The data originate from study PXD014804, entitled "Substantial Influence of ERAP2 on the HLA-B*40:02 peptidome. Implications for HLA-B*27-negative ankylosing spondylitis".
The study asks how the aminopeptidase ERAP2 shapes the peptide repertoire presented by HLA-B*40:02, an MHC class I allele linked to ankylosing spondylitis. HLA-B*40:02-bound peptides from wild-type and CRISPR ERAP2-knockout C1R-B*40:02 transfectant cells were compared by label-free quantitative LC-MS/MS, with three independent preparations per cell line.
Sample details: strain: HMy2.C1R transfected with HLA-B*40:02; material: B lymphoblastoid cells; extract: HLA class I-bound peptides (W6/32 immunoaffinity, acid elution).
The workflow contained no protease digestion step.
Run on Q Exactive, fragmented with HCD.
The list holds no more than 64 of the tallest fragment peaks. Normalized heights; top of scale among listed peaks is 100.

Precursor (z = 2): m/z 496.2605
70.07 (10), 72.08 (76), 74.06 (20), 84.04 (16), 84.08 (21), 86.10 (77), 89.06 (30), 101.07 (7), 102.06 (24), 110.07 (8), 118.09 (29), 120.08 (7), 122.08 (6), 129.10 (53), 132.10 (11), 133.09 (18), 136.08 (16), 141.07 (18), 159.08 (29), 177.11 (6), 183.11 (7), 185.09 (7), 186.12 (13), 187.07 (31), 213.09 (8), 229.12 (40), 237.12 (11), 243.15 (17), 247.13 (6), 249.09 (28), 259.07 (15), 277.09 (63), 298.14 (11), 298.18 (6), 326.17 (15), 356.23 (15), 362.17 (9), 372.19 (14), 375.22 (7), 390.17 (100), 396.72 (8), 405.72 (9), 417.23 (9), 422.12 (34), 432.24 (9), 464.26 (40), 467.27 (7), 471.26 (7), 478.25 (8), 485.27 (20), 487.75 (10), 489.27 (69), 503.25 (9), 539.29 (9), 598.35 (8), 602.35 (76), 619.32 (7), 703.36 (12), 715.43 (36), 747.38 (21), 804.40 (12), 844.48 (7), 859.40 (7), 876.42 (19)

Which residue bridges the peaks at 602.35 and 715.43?
Here the gap is 113.08, a match for leucine or isoleucine (L/I) with its residue mass of 113.08.

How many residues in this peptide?
9 residues long.

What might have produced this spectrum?
M[Oxidation]EIIGGKEV (prob. 0.99)

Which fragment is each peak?
72.08 = immonium V, 84.04 = immonium E-H2O, 84.08 = immonium K-NH3, 86.10 = immonium L/I, 102.06 = immonium E, 118.09 = y1, 186.12 = internal GK, 213.09 = b2-CH4SO, 229.12 = y2-H2O, 243.15 = internal GGK, 247.13 = y2, 249.09 = a2, 259.07 = b2-H2O, 277.09 = b2, 326.17 = b3-CH4SO, 356.23 = internal IGGK, 362.17 = a3, 375.22 = y3, 390.17 = b3, 432.24 = y4, 464.26 = p-CH4SO^2, 471.26 = y5-H2O, 487.75 = p-NH3^2, 489.27 = y5, 503.25 = b4, 602.35 = y6, 715.43 = y7, 844.48 = y8

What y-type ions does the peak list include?
y1, y2, y3, y4, y5, y6, y7 and y8.

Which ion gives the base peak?
m/z 390.17 represents b3, namely the first 3 residues (MEI), charge 1+.

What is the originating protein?
Granzyme K (GZMK, P49863), residues 25 to 33.